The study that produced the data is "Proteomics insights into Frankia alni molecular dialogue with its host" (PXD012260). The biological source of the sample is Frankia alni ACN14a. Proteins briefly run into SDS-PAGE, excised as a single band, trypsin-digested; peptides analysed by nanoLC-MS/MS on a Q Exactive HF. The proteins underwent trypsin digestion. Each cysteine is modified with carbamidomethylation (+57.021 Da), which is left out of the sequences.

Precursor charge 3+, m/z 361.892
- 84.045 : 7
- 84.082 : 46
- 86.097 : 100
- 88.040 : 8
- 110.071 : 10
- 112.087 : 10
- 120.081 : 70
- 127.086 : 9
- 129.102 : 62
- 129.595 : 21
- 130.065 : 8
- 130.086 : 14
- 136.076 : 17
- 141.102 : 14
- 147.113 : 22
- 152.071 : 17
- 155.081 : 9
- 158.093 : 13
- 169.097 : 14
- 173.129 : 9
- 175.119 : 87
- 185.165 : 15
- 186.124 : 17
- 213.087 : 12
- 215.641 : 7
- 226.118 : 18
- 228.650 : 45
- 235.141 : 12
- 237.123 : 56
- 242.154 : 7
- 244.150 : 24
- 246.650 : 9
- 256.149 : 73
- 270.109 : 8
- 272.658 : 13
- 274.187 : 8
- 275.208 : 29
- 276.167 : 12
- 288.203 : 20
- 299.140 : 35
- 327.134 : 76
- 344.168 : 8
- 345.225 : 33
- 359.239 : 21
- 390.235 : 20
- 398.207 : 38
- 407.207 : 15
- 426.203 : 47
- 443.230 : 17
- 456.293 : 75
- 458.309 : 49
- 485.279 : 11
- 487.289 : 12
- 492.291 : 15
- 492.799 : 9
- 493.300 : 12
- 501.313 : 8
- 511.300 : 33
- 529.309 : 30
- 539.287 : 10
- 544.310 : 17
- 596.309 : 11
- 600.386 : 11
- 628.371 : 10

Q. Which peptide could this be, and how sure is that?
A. GRTLTVPALR - 0.99

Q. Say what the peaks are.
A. 86.10 -> imm(L/I) | 112.09 -> imm(R-NH3) | 158.09 -> b3²⁺ | 175.12 -> y1 | 228.65 -> y4²⁺ | 288.20 -> y2 | 359.24 -> y3 | 456.29 -> y4 | 501.31 -> a5 | 511.30 -> b5-H2O | 529.31 -> b5

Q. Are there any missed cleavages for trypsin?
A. 1 found, after R2.

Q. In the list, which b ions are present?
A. b3 and b5.

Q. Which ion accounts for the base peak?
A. m/z 86.097 is labelled imm(L/I), which refers to the immonium ion of leucine or isoleucine.

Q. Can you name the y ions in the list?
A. y1, y2, y3 and y4.